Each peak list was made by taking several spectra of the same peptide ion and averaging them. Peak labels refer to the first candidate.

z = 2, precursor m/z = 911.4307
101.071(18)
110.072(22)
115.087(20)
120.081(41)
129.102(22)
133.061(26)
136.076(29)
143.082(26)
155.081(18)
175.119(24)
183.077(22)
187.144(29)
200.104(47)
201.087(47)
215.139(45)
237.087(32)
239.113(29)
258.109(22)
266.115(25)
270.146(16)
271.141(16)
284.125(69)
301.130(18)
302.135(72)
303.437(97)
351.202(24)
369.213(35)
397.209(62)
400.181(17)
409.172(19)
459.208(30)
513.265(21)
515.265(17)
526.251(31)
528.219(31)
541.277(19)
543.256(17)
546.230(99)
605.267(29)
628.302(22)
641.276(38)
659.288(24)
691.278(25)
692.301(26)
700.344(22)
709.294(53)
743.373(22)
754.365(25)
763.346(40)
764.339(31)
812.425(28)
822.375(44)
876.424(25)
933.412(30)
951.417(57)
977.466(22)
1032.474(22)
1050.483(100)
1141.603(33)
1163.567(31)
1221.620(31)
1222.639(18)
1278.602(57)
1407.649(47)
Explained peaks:
mz,ion
1050.483,y8
546.230,y4
302.135,b3
284.125,b3-H2O
397.209,b4-H2O
951.417,y7
1278.602,y10
709.294,y5
201.087,b2
1407.649,y11
215.139,int. TL
822.375,y6
641.276,b6-H2O
237.087,y1
526.251,b5-H2O
1163.567,y9
528.219,y4-H2O
933.412,y7-H2O
459.208,int. TLED
136.076,imm Y
239.113,int. HT
187.144,int. TL-CO
754.365,b7-H2O
691.278,y5-H2O
659.288,b6
110.072,imm H
183.077,b2-H2O
1032.474,y8-H2O
409.172,y3
301.130,int. YH
543.256,int. ELYH
515.265,int. LYHT
Leading candidate: EATLEDIVELYHTAW[Dioxidation]
Certainty: 99%
Other contenders: none found
Modified residues: dioxidation on W15
Molecular formula: C82H120N18O29
Explained intensity: 59%
Bonds covered: 12 of 14
Source protein: Lactaldehyde reductase (fucO, P0A9S1)
Position in protein: 368-382
Taxon: Escherichia coli
Residues whose order the peaks leave open: E1-A2, T13-A14

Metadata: The biological source of the sample is Escherichia coli. Note that fragmentation was by HCD.